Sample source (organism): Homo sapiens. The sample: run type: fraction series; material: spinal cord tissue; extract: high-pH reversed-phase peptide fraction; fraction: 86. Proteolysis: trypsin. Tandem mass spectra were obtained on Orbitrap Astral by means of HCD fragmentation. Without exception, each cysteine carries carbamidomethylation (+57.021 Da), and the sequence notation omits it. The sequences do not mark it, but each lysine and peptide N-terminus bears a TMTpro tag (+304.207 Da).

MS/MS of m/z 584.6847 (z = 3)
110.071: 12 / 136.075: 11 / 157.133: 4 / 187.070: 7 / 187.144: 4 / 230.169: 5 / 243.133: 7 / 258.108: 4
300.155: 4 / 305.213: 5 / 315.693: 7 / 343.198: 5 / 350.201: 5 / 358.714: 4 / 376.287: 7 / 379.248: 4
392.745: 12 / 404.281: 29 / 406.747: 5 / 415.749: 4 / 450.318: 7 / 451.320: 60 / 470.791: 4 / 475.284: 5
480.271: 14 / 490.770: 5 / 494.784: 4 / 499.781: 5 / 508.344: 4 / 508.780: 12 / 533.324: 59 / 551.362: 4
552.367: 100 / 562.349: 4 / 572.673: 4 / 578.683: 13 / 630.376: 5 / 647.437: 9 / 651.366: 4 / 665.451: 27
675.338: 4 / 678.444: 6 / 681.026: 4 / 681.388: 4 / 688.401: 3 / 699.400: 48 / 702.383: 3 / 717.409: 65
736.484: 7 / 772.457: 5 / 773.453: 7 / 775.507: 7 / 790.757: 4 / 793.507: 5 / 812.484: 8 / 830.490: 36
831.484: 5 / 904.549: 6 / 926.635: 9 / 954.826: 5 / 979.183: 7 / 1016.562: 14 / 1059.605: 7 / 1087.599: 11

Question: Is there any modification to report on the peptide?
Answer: No, none to report.

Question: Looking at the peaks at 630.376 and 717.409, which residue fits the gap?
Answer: For a gap of 87.033, the match is serine (S), with residue mass 87.032.

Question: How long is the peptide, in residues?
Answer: Residue count: 11.

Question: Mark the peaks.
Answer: 451.320 is y1 +K, 552.367 is y2 +T, 665.451 is y3 +L, 736.484 is y4 +A, 793.507 is y5 +G, 404.281 is b1 +V, 533.324 is b2 +E, 630.376 is b3 +P, 717.409 is b4 +S, 830.490 is b5 +L, 1016.562 is b7 +EG, 1087.599 is b8 +A, 647.437 is y3-H2O, 775.507 is y5-H2O, 904.549 is y6-H2O, 699.400 is b4-H2O, 812.484 is b5-H2O, 376.287 is a1, 1059.605 is a8, 578.683 is parent-H2O(3+), 187.070 is int. EG, 243.133 is int. LE, 258.108 is int. EGA, 300.155 is int. LEG, 343.198 is int. GALT, 305.213 is cleaved tag

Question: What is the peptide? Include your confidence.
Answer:
- VEPSLEGALTK, probability 99%

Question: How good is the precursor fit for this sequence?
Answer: Referenced to the computed m/z of 584.6848, the error is -0.2 ppm.

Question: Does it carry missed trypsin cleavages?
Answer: Zero.